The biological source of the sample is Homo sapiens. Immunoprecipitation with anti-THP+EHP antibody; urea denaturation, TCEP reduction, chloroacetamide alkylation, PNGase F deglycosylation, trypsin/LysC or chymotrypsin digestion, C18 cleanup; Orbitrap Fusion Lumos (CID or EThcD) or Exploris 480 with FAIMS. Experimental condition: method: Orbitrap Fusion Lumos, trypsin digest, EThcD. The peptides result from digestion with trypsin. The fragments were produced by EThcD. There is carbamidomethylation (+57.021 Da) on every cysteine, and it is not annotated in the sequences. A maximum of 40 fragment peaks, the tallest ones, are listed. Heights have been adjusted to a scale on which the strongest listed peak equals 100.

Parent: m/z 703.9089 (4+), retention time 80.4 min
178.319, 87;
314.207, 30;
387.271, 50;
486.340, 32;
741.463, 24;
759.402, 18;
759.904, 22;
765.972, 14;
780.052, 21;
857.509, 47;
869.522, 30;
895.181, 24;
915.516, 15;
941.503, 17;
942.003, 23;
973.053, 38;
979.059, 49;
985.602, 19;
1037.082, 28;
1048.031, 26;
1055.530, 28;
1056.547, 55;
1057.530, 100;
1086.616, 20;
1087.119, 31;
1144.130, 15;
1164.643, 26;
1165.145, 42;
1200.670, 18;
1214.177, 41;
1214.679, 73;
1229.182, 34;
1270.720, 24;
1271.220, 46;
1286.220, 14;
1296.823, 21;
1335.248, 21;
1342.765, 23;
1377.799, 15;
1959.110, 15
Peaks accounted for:
- y23(2+), 1342.765
- z7, 741.463
- z8, 869.522
- z13(2+), 759.402
- z17(2+), 979.059
- z20(2+), 1164.643
- z21(2+), 1214.177
- z22(2+), 1270.720
- c3, 387.271
- c4, 486.340
- c7, 857.509
- c8, 985.602
- c11, 1296.823
- c13(2+), 765.972
- c16(2+), 973.053
- c17(2+), 1037.082
- c18(2+), 1086.616
- c19(2+), 1144.130
- c20(2+), 1200.670
- c21(2+), 1229.182
- c23(3+), 895.181
- z13(2+) isotope, 759.904
- c18(2+) isotope, 1087.119
- z20(2+) isotope, 1165.145
- z21(2+) isotope, 1214.679
- z22(2+) isotope, 1271.220
Best hit: KQLVEIEKVVLHPNYHQVDIGLIK (firm, 99%)
PTMs: none
Precursor mass error: +1.9 ppm
Share of listed intensity explained: 63%
Bond coverage: 15 of 23
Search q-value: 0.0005
Source protein: Haptoglobin-related protein (HPR, P00739)
Protein's organism: Homo sapiens